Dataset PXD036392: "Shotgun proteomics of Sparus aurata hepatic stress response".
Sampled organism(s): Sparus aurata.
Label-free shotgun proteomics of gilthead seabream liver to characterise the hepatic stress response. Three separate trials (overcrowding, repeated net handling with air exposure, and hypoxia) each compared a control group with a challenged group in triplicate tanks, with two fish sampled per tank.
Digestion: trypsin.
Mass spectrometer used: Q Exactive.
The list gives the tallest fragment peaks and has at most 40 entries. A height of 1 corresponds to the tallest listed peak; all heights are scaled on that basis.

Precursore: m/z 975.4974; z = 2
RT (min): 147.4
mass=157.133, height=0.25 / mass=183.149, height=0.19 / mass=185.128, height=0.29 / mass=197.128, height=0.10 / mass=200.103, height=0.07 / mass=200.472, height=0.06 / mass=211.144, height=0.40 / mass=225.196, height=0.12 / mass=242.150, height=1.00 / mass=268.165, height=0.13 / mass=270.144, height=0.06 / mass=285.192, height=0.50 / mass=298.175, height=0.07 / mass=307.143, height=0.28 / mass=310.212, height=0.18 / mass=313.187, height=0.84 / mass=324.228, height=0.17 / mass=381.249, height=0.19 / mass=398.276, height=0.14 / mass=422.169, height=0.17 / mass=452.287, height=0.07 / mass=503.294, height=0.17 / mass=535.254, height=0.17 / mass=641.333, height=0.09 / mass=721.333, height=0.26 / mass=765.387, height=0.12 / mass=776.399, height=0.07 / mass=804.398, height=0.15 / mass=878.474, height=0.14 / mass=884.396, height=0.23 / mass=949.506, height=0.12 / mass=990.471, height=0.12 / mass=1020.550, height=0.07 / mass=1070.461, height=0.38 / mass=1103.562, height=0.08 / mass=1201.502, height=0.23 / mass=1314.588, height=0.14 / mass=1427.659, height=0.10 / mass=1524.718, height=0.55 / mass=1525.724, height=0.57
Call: AIGALPLLMGEYWIDC[Carbamidomethyl]K (near certain, 99%)
PTMs: carbamidomethylation on C16
Monoisotopic mass: 1948.9791 Da
Precursor mass error: +0.6 ppm
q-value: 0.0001
Taxon: Sparus aurata
Precursor neutral mass: 1948.980 Da
Fragment assignments:
- 242.150: b3+
- 313.187: b4+
- 1525.724: y12+ isotope
- 1524.718: y12+
- 285.192: a4+
- 211.144: internal LP
- 1070.461: y8+
- 185.128: b2+
- 307.143: y2+
- 721.333: y5+
- 157.133: a2+
- 884.396: y6+
- 1201.502: y9+
- 183.149: internal LP-CO
- 324.228: internal LPL
- 535.254: y4+
- 422.169: y3+
- 1314.588: y10+
- 1427.659: y11+
- 641.333: internal PLLMGE